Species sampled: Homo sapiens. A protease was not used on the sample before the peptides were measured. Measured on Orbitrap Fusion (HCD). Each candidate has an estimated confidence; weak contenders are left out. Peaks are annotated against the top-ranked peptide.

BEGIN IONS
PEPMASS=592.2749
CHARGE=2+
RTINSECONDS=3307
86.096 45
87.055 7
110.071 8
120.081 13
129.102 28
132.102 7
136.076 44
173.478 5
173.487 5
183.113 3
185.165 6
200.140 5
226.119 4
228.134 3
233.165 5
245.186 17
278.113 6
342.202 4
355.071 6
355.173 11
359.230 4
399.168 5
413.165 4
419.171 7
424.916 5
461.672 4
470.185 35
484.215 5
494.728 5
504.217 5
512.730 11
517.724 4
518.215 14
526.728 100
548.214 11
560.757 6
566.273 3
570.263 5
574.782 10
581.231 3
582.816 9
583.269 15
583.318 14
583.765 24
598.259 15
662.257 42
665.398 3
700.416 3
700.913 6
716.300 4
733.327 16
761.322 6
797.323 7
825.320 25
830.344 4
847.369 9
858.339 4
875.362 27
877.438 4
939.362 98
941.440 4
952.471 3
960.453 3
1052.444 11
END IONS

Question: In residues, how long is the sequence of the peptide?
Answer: The peptide is 9 residues long.

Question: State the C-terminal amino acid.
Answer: Leucine or isoleucine, written L/I.

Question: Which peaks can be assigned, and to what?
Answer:
86.096 immonium L/I
87.055 immonium N
132.102 y1
136.076 immonium Y
200.140 NL-CO internal
228.134 NL internal
245.186 y2
278.113 NY internal
342.202 y3-NH3
355.173 b3-CH4SO
359.230 y3
413.165 b6^2+
419.171 b3
461.672 b7-NH3^2+
470.185 b7^2+
484.215 b4-CH4SO
517.724 b8-H2O^2+
518.215 b8-NH3^2+
526.728 b8^2+
548.214 b4
583.269 prec-H2O^2+
583.765 prec-NH3^2+
598.259 b5-CH4SO
662.257 b5
761.322 b6-CH4SO
797.323 a6
825.320 b6
875.362 b7-CH4SO
939.362 b7
1052.444 b8

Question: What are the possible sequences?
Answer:
1) RM[Oxidation]DENYNLL, probability 0.99

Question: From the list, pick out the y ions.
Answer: y1, y2 and y3.

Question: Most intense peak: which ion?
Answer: That's b8^2+ at m/z 526.728, in other words the first 8 residues (RMDENYNL), charge 2+.

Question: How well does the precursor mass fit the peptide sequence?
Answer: Calculated m/z 592.2742 implies an error of +1.1 ppm.

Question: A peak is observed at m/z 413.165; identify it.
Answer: m/z 413.165 = b6^2+; the first 6 residues (RMDENY), charge 2+.